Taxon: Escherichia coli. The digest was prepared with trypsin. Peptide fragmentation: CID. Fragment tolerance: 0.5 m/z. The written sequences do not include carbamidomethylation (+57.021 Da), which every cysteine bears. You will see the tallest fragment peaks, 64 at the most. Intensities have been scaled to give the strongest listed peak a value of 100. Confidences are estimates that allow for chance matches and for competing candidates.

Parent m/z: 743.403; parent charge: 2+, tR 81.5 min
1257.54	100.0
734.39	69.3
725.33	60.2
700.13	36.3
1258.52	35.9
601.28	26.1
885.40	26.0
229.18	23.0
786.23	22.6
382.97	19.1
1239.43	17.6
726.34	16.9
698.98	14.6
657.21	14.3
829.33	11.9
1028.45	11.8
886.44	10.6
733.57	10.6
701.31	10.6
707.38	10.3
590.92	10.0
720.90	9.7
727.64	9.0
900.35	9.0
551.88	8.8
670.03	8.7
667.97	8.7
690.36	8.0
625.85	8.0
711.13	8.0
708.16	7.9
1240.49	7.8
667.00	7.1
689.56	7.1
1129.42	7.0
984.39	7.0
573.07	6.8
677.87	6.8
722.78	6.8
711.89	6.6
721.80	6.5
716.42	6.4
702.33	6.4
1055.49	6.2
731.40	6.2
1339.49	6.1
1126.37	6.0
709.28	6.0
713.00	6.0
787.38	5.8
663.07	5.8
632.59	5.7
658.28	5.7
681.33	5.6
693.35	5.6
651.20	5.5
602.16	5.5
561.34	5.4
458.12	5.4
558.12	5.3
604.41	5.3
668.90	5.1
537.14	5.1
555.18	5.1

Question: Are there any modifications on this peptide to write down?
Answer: Yes, this peptide has oxidation on M1.

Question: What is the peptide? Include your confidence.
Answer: M(ox)VALAVVEAQTQPL - 99%

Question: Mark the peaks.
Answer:
y2	229.18
y4	458.12
b6	601.28
b6 iso1	602.16
y6	657.21
y6 iso1	658.28
b7	700.13
b7 iso1	701.31
precursor-H2O++	734.39
y7	786.23
y7 iso1	787.38
b8	829.33
y8	885.40
y8 iso1	886.44
b9	900.35
y9	984.39
b10	1028.45
y10	1055.49
b11	1129.42
y12 or b12-H2O	1239.43
b12	1257.54
b12 iso1	1258.52

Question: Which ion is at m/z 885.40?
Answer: You are looking at y8 at m/z 885.40, which corresponds to the last 8 residues (VEAQTQPL), charge 1+.

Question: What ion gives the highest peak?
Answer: Ion: b12. m/z: 1257.54. Corresponds to the first 12 residues (MVALAVVEAQTQ), charge 1+.

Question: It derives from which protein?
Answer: NADP-dependent malic enzyme (maeB, P76558), residues 746 to 759.